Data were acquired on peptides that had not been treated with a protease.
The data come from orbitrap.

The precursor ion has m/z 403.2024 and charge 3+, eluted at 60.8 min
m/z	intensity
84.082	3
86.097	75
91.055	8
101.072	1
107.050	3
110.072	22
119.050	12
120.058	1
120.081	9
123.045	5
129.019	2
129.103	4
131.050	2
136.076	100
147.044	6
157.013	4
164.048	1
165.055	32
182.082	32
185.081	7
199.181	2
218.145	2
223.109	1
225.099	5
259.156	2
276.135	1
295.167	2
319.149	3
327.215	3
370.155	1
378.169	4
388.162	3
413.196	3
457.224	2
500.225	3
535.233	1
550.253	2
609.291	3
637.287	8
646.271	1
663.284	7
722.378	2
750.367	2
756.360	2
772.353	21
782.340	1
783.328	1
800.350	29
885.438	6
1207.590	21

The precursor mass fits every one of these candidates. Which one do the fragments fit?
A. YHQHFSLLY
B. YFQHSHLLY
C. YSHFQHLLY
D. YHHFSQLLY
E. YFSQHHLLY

Result: C, YSHFQHLLY.

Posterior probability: 99%
Fragment annotation: imm(Y) 136.08, imm(L/I) 86.10, y1 182.08, b6 800.35, imm(H) 110.07, precursor 1207.59, a6 772.35, imm(F) 120.08, b5 663.28, SH internal 225.10, b3 388.16, SHFQ internal 500.23, HFQ internal 413.20, b7^2 457.22, y2 295.17, HFQH internal 550.25, imm(Q) 101.07, b5-17 646.27, b6-17 783.33, b6-18 782.34, a2 223.11, b3-18 370.16, FQ internal 276.14, b4 535.23